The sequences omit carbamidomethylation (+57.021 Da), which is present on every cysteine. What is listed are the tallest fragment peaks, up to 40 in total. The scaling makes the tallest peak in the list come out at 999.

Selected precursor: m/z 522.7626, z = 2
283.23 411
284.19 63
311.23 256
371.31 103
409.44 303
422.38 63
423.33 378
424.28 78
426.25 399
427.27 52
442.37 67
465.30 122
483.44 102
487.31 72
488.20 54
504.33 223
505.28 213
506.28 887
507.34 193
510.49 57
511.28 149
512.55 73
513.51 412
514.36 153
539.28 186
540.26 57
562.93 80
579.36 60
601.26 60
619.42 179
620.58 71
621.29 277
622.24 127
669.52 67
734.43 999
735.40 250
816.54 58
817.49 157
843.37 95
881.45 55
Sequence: YFDLPFSR [99%]
PTMs: none; Formula: C51H69N11O13; Precursor mass error: +2.9 ppm; Bonds covered: 5 of 7; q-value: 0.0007; Residues the ladder does not order: F6-R8
Labelled peaks: y3 at 409.44, y4 at 506.28, y5 at 619.42, y6 at 734.43, y7 at 881.45, b2 at 311.23, b3 at 426.25, b4 at 539.28, a2 at 283.23, a4 at 511.28, parent-H2O 2+ at 513.51, b3 13C at 427.27, y4 13C at 507.34, b4 13C at 540.26, y5 13C at 620.58, y6 13C at 735.40

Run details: The specimen is from Magallana gigas. Conditions of this sample: material: gill mitochondria; extract: phosphoprotein-enriched mitochondrial proteins. Proteins were cut into peptides with trypsin. Tandem mass spectra were obtained by CID. Fragment m/z values are accurate only to about 0.5.